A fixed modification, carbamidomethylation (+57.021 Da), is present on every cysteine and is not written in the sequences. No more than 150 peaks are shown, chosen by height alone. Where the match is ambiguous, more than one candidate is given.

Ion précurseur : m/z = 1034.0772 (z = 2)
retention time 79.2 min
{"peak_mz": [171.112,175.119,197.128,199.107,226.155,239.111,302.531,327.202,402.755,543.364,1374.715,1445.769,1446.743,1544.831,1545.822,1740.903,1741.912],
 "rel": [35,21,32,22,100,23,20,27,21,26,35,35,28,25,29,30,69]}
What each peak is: {"175.119": "y1 +R", "543.364": "y5", "1374.715": "y14", "1445.769": "y15 +A", "1544.831": "y16 +V", "199.107": "b2 +TP", "327.202": "b3 +K", "171.112": "a2", "1545.822": "y16 13C"}
Candidate peptides: {"TPKPVVASGGISSLDDIAALR": "very likely, 90%"}
Chemical formula: C90H155N25O30
Theoretical neutral mass: 2066.1372 Da
Share of listed intensity explained: 44%
Backbone bonds with an ion: 7 of 20
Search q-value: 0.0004

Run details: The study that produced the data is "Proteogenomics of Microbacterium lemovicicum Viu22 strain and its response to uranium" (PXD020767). Origin (species): Microbacterium sp. LEw-1055. Experimental condition: strain: Viu22. Proteolytic enzyme: trypsin. Instrument | Q Exactive HF.